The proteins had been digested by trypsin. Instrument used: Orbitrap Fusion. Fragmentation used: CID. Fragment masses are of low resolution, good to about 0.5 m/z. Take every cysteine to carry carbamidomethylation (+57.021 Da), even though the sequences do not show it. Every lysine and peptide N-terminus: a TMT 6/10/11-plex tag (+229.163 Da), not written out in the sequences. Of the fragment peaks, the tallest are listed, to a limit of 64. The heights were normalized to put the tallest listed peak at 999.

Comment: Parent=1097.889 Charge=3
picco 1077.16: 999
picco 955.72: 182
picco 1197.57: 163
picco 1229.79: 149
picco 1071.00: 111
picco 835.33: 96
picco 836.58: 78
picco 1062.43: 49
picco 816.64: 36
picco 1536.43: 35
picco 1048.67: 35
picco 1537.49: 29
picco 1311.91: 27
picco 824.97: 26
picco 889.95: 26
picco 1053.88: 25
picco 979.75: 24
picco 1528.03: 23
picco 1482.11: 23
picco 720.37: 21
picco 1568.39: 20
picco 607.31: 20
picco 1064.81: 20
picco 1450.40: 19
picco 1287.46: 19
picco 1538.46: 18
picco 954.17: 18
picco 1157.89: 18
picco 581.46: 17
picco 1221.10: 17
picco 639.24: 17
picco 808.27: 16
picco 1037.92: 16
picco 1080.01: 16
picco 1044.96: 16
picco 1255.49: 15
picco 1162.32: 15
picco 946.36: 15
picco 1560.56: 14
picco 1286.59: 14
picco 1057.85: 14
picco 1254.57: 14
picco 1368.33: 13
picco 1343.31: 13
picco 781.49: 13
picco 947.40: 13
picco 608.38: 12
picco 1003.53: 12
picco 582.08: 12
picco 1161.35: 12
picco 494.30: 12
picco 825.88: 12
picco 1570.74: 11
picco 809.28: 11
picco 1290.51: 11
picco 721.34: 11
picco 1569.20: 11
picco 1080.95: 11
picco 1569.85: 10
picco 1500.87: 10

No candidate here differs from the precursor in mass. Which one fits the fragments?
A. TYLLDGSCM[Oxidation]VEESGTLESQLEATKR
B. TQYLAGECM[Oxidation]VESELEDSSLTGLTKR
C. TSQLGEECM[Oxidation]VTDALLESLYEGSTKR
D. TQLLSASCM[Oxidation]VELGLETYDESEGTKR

Best fit: A

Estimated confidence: very strong, 99%
Peak identities:
607.31	b3
720.37	b4
721.34	b4 isotope
824.97	y13++
835.33	b5
1077.16	y17++